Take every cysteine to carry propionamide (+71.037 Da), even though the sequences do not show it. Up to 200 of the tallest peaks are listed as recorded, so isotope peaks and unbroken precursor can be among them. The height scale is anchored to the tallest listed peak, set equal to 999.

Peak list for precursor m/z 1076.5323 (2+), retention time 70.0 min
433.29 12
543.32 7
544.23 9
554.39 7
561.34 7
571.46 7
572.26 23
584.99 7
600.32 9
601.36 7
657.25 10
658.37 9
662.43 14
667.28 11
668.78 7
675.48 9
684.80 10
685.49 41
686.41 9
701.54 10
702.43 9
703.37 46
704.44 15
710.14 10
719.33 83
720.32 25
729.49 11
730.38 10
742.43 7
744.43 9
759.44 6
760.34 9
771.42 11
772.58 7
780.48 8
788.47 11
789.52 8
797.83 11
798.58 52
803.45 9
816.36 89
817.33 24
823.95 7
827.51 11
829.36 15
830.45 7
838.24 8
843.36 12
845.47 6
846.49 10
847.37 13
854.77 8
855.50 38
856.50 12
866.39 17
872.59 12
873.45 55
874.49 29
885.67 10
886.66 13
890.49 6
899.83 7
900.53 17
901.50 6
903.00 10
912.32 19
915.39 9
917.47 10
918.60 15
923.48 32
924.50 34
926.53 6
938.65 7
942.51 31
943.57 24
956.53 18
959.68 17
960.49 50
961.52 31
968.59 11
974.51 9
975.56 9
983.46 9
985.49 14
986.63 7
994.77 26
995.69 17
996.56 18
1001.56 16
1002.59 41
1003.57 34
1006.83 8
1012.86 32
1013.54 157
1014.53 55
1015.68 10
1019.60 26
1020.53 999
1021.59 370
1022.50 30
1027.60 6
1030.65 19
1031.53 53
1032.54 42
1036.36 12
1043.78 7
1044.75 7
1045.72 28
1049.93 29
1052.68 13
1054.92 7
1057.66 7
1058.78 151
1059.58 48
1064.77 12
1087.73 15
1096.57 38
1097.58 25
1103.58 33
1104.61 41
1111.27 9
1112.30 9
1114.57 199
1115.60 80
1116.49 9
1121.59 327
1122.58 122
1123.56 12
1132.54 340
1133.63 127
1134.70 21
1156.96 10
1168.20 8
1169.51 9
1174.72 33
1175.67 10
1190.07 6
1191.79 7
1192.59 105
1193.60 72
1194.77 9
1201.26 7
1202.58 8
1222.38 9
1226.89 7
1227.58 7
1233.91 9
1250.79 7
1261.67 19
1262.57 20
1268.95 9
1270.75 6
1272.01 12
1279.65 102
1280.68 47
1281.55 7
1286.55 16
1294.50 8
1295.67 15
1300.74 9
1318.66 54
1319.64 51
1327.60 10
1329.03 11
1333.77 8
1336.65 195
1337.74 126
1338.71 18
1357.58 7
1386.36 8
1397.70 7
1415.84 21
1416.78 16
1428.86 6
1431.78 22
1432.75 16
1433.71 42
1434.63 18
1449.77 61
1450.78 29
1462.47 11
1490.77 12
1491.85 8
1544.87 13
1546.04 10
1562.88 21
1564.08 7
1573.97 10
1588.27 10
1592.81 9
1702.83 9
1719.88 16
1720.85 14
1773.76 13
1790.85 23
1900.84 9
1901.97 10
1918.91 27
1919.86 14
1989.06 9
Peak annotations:
719.33	y7
923.48	y9 +GF
1020.53	y10 +P
1121.59	y11 +T
1192.59	y12 +A
1279.65	y13 +S
1336.65	y14 +G
1449.77	y15 +L
1562.88	y16 +L
703.37	b6
816.36	b7 +L
873.45	b8 +G
960.49	b9 +S
1031.53	b10 +A
1132.54	b11 +T
1433.71	b14 +PGF
1790.85	b18
1918.91	b19 +Q
1002.59	y10-H2O
1103.58	y11-H2O
1174.72	y12-H2O
1318.66	y14-H2O
1431.78	y15-H2O
572.26	b5-H2O
855.50	b8-H2O
942.51	b9-H2O
1013.54	b10-H2O
1114.57	b11-H2O
1415.84	b14-H2O
704.44	b6 iso1
720.32	y7 iso1
817.33	b7 iso1
856.50	b8-H2O iso1
874.49	b8 iso1
943.57	b9-H2O iso1
961.52	b9 iso1
1021.59	y10 iso1
1032.54	b10 iso1
1115.60	b11-H2O iso1
1122.58	y11 iso1
1133.63	b11 iso1
1175.67	y12-H2O iso1
1193.60	y12 iso1
1280.68	y13 iso1
1337.74	y14 iso1
1416.78	b14-H2O iso1
1434.63	b14 iso1
1450.78	y15 iso1
1919.86	b19 iso1
Proposed sequence: SEIMELLGSATPGFGTQAQSK
Certainty: 0.99
Elemental formula: C92H150N24O33S | Share of listed intensity explained: 68% | Neutral mass: 2151.050 Da | Order taken from the database: S1-E5, G13-F14, G15-A18, S20-K21

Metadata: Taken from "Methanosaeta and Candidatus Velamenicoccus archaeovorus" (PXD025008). Sample details: run type: fraction series; organism: Methanosaeta and Candidatus Velamenicoccus archaeovorus (enrichment culture); material: cells; medium: methanogenic medium with limonene as carbon source; extract: 10 000 S pellet (10kS cells); fraction: gel slice 04. The proteins had been digested by trypsin. The fragmentation method was CID, and the measurements were made on LTQ Orbitrap Velos. Fragment masses are of low resolution, good to about 0.5 m/z.